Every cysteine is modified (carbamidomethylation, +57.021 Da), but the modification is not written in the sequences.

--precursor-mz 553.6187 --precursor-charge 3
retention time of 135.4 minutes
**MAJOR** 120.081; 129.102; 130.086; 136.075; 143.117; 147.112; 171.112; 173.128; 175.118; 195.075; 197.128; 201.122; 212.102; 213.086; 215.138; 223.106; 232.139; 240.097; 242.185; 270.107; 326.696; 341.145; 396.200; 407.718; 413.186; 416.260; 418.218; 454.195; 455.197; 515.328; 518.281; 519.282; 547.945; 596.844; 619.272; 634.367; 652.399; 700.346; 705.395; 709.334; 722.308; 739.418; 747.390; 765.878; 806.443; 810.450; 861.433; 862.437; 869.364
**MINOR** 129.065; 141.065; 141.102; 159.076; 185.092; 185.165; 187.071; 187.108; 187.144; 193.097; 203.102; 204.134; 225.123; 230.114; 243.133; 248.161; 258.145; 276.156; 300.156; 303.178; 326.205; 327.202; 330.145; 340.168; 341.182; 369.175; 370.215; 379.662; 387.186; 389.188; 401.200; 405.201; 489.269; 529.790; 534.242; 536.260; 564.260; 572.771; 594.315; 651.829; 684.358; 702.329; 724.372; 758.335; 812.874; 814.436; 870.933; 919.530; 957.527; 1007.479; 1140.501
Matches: {"KLDDETFASHVLQR": "99%"}
Modified residues: none; Chemical formula: C72H115N21O24; Mass error: -4.9 ppm; Explained intensity: 28%; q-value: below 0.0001; Precursor neutral mass: 1657.834 Da; Order taken from the database: none
Annotation: y1 = 175.118 | y2 = 303.178 | y3 = 416.260 | y4 = 515.328 | y5 = 652.399 | y5++ = 326.696 | y6 = 739.418 | y6++ = 370.215 | y7 = 810.450 | y8 = 957.527 | y9++ = 529.790 | y10++ = 594.315 | y11++ = 651.829 | y12++ = 709.334 | y13++ = 765.878 | b2 = 242.185 | b6 = 702.329 | b9 = 1007.479 | b10++ = 572.771 | y12-H2O++ = 700.346 | b10-NH3++ = 564.260 | prec-NH3+++ = 547.945 | immonium F = 120.081

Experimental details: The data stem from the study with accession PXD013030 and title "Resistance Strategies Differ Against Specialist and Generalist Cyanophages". The sample: organism: Synechococcus; treatment: cyanophage infection. Digestion protease: trypsin. Mass spectrometer: Q Exactive. Fragmentation method: HCD.